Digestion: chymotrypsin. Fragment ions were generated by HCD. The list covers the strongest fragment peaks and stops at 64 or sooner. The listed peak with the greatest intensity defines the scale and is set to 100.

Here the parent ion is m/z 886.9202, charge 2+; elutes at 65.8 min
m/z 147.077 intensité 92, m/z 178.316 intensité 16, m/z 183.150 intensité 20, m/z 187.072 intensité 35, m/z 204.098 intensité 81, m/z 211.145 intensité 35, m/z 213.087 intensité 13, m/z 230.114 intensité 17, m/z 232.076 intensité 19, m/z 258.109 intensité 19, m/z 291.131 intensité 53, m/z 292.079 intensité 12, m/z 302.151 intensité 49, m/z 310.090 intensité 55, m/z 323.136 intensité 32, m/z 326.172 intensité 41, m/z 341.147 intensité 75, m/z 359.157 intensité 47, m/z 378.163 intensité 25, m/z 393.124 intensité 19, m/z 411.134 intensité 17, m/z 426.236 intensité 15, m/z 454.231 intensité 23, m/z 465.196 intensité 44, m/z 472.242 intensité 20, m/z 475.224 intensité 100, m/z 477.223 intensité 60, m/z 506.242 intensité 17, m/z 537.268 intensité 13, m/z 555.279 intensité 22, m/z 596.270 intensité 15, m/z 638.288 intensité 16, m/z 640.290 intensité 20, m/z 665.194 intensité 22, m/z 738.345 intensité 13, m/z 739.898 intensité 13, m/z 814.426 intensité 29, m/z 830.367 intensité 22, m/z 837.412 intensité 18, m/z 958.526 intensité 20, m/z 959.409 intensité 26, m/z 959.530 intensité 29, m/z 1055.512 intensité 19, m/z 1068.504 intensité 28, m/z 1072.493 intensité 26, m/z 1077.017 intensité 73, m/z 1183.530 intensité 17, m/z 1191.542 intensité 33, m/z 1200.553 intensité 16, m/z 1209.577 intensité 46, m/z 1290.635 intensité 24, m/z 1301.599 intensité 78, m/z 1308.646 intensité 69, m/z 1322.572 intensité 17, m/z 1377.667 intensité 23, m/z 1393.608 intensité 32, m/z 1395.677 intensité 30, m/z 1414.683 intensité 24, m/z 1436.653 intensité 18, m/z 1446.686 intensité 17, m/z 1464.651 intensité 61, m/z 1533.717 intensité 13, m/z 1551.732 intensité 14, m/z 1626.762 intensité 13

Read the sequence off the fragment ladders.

Since the precursor at m/z 886.9202 has charge 2+, its neutral mass is 1771.826 Da.

y ladder (C-terminus first), start = water + proton (19.018):
y1 147.077: +128.059 = Q
y2 204.098: +57.021 = G
y3 291.131: +87.033 = S
y4 378.163: +87.032 = S
y5 465.196: +87.033 = S
y 830.367: +365.171 = an unresolved gap
y 959.409: +129.042 = E
y 1072.493: +113.084 = L/I
y 1200.553: +128.060 = Q
y 1301.599: +101.046 = T
y 1414.683: +113.084 = L/I
Last y -> MH+ (whole peptide): 358.15 = an unresolved gap

With a proton (1.007) as the starting point, the b ladder from the N-terminus reads:
b 359.157: +358.150 = an unresolved gap
b 472.242: +113.085 = L/I
b 814.426: +342.184 = a gap consistent with R + W
b 1209.577: +395.151 = an unresolved gap
b 1308.646: +99.069 = V
b 1395.677: +87.031 = S
b 1626.762: +231.085 = a gap consistent with A + C(+57.02)
From: last b ion; to: whole peptide (MH+ - H2O); difference: 128.06 = Q

Across the two ladders, b 1209.577 to the complement of y 830.367: 266.10 = a gap consistent with E + H

These steps get as far as <358.150>LTQLE<266.10>VSSSGQ, leaving the gaps open. Mass does not tell L from I, so L stands for either.

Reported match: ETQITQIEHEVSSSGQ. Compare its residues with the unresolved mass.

358.150: ETQ, 358.149 by calculation
266.10: HE, 266.102 by calculation
Total: 1771.822 Da calculated, 1771.826 Da from the precursor.

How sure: confident
Peak identities: 147.077 y_1, 187.072 y_2-NH3, 204.098 y_2, 213.087 b_2-H2O, 230.114 int TQ, 291.131 y_3, 341.147 b_3-H2O, 359.157 b_3, 378.163 y_4, 454.231 b_4-H2O, 465.196 y_5, 472.242 b_4, 555.279 b_5-H2O, 814.426 b_7, 830.367 y_8, 959.409 y_9, 1072.493 y_10, 1183.530 y_11-NH3, 1200.553 y_11, 1209.577 b_10, 1290.635 b_11-H2O, 1301.599 y_12, 1308.646 b_11, 1377.667 b_12-H2O, 1395.677 b_12, 1414.683 y_13, 1551.732 b_14-H2O, 1626.762 b_15